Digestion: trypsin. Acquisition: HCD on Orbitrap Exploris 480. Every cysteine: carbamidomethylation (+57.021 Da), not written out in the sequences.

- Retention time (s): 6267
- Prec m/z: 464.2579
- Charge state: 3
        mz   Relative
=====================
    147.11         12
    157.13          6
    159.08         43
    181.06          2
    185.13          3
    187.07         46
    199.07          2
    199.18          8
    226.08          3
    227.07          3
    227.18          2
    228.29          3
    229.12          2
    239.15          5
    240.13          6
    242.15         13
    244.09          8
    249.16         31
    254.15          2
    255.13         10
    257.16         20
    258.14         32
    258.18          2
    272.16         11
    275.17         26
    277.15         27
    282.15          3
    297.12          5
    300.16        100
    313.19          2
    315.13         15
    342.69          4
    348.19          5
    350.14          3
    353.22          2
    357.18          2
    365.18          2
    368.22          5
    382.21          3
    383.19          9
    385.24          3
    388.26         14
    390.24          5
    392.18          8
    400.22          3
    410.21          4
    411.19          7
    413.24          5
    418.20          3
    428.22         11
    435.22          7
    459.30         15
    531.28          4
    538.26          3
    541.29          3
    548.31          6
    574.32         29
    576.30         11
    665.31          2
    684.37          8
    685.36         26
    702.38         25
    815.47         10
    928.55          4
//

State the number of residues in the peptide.
It has 12 residues.

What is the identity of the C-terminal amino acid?
Lysine (K).

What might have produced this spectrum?
DALYLIQDAIQK - confident

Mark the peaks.
147.11 -> y1, 157.13 -> internal AL-CO, 159.08 -> a2, 185.13 -> internal AL, 187.07 -> b2, 199.18 -> internal LI-CO, 227.18 -> internal LI, 242.15 -> internal IQ, 244.09 -> internal QD, 249.16 -> internal LY-CO, 257.16 -> y2-H2O, 258.14 -> y2-NH3, 272.16 -> a3, 275.17 -> y2, 277.15 -> internal LY, 282.15 -> b3-H2O, 300.16 -> b3, 313.19 -> internal AIQ, 315.13 -> internal QDA, 342.69 -> y6-H2O++, 348.19 -> internal ALY, 357.18 -> internal IQD, 388.26 -> y3, 390.24 -> internal LYL, 428.22 -> internal IQDA, 459.30 -> y4, 548.31 -> a5, 574.32 -> y5, 576.30 -> b5, 684.37 -> y6-H2O, 685.36 -> y6-NH3, 702.38 -> y6, 815.47 -> y7, 928.55 -> y8

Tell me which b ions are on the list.
b2, b3 and b5.

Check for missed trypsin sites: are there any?
No.

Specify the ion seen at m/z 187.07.
The peak at m/z 187.07 is assigned to b2, which represents the first 2 residues (DA), charge 1+.

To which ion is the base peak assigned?
The m/z 300.16 peak is b3, meaning the first 3 residues (DAL), charge 1+.